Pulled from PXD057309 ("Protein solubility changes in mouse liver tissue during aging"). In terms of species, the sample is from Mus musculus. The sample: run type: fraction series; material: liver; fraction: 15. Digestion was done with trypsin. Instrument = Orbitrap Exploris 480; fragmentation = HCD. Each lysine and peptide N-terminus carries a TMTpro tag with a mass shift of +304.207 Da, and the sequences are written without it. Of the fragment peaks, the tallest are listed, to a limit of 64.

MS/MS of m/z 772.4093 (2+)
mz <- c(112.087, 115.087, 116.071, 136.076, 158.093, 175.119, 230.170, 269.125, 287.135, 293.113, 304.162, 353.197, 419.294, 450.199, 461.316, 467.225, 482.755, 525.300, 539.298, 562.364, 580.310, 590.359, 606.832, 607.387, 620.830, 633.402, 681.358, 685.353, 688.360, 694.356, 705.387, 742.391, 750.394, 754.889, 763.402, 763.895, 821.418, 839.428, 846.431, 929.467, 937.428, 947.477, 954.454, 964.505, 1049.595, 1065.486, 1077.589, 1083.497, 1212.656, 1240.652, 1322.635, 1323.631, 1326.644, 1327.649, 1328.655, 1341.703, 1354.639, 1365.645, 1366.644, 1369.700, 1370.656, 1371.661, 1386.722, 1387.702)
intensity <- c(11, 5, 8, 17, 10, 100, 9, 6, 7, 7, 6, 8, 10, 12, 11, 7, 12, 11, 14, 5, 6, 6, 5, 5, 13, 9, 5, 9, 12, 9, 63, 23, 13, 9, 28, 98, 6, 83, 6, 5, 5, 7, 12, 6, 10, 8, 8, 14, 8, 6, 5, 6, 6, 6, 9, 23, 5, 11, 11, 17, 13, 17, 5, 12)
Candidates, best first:
1. REDSATLYER (prob. 0.99)
Modified residues: only the fixed ones | Chemical formula: C59[13C]7H107N17[15N]2O23 | Theoretical neutral mass: 1542.7963 Da | Precursor mass error: +5.0 ppm | Intensity explained: 74% | Cleavages seen: 8 of 9 | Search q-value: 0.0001 | Protein's organism: Mus musculus | Precursor neutral mass: 1542.804 Da | Order taken from the database: S4-A5
Peak identities: 175.119 (y1), 304.162 (y2), 467.225 (y3), 580.310 (y4), 681.358 (y5), 839.428 (y7), 954.454 (y8), 1083.497 (y9), 461.316 (b1), 590.359 (b2), 705.387 (b3), 964.505 (b6), 482.755 (b6(2+)), 1077.589 (b7), 539.298 (b7(2+)), 1240.652 (b8), 620.830 (b8(2+)), 1369.700 (b9), 685.353 (b9(2+)), 158.093 (y1-NH3), 287.135 (y2-NH3), 450.199 (y3-NH3), 821.418 (y7-H2O), 937.428 (y8-NH3), 1065.486 (y9-H2O), 688.360 (b3-NH3), 846.431 (b5-NH3), 947.477 (b6-NH3), 562.364 (a2), 1049.595 (a7), 1212.656 (a8), 1341.703 (a9), 763.402 (precursor-H2O(2+)), 763.895 (precursor-NH3(2+)), 293.113 (YE internal), 112.087 (immonium R-NH3), 136.076 (immonium Y)